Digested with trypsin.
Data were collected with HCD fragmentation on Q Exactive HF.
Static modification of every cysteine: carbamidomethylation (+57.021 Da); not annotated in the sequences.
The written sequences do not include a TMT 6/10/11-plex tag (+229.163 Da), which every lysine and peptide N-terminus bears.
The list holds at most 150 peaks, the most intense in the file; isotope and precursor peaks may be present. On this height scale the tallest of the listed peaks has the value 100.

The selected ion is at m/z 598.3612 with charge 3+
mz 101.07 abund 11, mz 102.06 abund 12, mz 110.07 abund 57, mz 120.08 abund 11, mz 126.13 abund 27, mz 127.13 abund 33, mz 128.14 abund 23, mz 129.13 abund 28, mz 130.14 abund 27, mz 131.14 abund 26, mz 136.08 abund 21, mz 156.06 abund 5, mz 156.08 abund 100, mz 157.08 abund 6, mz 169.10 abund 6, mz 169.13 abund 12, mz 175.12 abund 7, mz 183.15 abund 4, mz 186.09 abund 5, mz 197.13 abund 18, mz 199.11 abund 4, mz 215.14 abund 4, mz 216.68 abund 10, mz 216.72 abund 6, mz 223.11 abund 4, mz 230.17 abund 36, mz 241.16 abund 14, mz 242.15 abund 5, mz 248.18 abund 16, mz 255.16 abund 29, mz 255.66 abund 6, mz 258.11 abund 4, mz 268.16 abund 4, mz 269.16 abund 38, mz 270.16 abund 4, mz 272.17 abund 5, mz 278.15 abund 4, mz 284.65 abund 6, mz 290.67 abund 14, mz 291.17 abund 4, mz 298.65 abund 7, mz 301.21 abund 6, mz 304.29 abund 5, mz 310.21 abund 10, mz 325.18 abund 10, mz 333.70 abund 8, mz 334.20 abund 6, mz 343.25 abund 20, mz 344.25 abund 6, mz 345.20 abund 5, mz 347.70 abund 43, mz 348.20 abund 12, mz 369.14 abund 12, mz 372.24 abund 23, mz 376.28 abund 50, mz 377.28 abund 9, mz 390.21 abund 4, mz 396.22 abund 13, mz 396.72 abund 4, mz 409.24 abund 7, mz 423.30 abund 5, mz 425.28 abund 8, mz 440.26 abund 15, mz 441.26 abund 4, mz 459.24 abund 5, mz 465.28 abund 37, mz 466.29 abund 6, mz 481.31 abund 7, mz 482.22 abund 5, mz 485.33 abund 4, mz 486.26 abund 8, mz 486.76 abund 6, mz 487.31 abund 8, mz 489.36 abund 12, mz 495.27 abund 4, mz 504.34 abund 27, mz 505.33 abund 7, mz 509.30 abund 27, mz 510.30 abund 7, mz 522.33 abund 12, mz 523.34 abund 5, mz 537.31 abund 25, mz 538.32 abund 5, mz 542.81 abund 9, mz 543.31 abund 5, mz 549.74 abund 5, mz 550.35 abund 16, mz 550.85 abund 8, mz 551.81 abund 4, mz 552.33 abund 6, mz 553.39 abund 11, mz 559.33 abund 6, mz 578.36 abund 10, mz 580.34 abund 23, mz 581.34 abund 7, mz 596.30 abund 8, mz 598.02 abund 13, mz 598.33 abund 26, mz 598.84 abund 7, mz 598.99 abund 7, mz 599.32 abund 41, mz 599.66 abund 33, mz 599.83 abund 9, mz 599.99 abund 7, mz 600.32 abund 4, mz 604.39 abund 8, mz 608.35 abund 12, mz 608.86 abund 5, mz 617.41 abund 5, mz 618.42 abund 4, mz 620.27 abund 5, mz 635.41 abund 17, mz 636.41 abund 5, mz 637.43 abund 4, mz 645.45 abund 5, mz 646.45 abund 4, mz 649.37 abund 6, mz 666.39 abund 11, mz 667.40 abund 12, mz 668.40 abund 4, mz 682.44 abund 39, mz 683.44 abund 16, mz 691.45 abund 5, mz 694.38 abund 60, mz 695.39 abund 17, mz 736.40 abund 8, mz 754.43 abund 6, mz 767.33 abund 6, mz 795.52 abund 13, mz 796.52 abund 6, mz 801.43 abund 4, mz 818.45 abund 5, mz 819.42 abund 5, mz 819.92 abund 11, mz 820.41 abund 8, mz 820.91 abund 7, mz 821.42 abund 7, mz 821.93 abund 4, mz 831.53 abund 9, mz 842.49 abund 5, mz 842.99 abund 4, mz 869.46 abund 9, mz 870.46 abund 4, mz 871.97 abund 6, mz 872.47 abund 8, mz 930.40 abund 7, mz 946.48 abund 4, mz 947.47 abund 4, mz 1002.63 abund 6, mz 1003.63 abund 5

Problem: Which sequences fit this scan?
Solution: AAHANPPTLLLPVIH (confident)

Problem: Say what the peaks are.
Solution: 110.07 = imm. H; 126.13 = reporter ion; 127.13 = reporter ion; 128.14 = reporter ion; 129.13 = reporter ion; 130.14 = reporter ion; 131.14 = reporter ion; 156.08 = y1; 157.08 = y1 M+1; 169.13 = int(PV-28); 186.09 = int(AN); 197.13 = int(PV); 199.11 = int(PT); 215.14 = int(TL); 230.17 = cleaved tag; 255.16 = b3^2; 255.66 = b3^2 M+1; 269.16 = y2; 270.16 = y2 M+1; 290.67 = b4^2; 291.17 = b4^2 M+1; 301.21 = b1; 310.21 = int(LPV); 344.25 = a2; 347.70 = b5^2; 348.20 = b5^2 M+1; 372.24 = b2; 396.22 = b6^2; 409.24 = int(PPTL); 423.30 = int(LLPV); 425.28 = int(PTLL); 465.28 = y4; 466.29 = y4 M+1; 481.31 = a3; 486.26 = b8-18^2; 486.76 = b8-18^2 M+1; 495.27 = b8^2; 509.30 = b3; 510.30 = b3 M+1; 522.33 = int(PPTLL); 523.34 = int(PPTLL) M+1; 542.81 = b9-18^2; 543.31 = b9-18^2 M+1; 550.35 = y10^2; 550.85 = y10^2 M+1; 551.81 = b9^2; 578.36 = y5; 580.34 = b4; 608.35 = b10^2; 608.86 = b10^2 M+1; 635.41 = int(PPTLLL); 636.41 = int(PPTLLL) M+1; 666.39 = a5; 691.45 = y6; 694.38 = b5; 695.39 = b5 M+1; 1002.63 = y9; 1003.63 = y9 M+1

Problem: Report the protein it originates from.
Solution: Mannosyl-oligosaccharide glucosidase (Mogs, O88941), residues 504 to 518.

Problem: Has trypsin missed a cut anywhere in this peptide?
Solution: It has none.

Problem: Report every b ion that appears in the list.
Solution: b1, b2, b3, b4, b5, b6, b8, b9 and b10.

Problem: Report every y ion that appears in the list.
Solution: y1, y2, y4, y5, y6, y9 and y10.